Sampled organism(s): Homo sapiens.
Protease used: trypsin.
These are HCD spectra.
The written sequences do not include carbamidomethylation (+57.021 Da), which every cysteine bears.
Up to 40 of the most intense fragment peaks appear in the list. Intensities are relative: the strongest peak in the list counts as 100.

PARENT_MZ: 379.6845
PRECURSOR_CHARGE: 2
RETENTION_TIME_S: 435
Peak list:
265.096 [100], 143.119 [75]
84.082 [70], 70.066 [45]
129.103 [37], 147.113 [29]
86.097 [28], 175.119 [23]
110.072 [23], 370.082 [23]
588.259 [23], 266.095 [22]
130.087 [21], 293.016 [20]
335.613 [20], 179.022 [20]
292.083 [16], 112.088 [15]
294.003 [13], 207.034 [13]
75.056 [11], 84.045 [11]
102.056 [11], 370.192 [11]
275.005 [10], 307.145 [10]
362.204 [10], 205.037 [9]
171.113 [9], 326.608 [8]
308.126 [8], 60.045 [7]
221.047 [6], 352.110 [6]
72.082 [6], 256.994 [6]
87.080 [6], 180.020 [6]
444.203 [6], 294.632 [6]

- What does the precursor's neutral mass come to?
  757.354 Da, where the mass equals 2 times (m/z − 1.00728).

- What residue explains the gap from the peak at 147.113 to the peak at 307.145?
  The gap is 160.032, which matches cysteine (C) with carbamidomethylation, residue mass 160.031.

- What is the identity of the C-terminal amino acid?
  That is lysine (K).

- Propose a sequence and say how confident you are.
  GIGSHCK
Estimated confidence: 0.90
Other contenders: none found

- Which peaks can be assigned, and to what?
  60.045 (immonium S); 84.082 (immonium K-NH3); 86.097 (immonium L/I); 110.072 (immonium H); 129.103 (y1-H2O); 130.087 (y1-NH3); 143.119 (a2); 147.113 (y1); 171.113 (b2); 294.632 (y5 2+); 307.145 (y2); 444.203 (y3); 588.259 (y5)

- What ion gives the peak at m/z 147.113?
  The peak at m/z 147.113 is the ion y1, which here means the last residue (K), charge 1+.

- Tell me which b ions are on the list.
  b2.

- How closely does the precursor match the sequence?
  The calculated m/z comes out at 379.6843, for an error of +0.4 ppm.

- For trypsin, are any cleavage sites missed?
  No.